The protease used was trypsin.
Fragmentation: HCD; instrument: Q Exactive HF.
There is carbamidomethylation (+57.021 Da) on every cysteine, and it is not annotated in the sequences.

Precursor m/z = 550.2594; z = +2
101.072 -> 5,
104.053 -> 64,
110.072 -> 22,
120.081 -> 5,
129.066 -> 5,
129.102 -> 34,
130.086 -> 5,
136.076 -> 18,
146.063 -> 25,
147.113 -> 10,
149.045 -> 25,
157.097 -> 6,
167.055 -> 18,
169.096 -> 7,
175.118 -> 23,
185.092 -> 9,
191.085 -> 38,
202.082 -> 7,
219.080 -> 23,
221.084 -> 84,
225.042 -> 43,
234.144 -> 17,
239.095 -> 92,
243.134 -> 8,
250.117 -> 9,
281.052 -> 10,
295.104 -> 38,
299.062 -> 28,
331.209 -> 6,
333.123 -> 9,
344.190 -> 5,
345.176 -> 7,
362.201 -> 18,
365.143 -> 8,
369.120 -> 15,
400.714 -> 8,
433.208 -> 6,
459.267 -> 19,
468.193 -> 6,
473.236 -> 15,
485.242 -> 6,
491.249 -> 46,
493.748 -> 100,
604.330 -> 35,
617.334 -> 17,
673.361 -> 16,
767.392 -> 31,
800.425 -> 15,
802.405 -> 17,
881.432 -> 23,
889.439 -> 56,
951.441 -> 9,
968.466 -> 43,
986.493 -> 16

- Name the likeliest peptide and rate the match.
  MSNYIEQSK (very strong)

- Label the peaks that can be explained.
    104.053 imm. M
  491.249 y4
  968.466 y8
  191.085 a2
  604.330 y5
  129.102 y1-H2O
  767.392 y6
  219.080 b2
  881.432 y7
  362.201 y3
  136.076 imm. Y
  234.144 y2
  473.236 y4-H2O
  147.113 y1
  951.441 y8-NH3
  333.123 b3
  365.143 int(SNY)
  345.176 y3-NH3
  344.190 y3-H2O
  130.086 y1-NH3
  101.072 imm. Q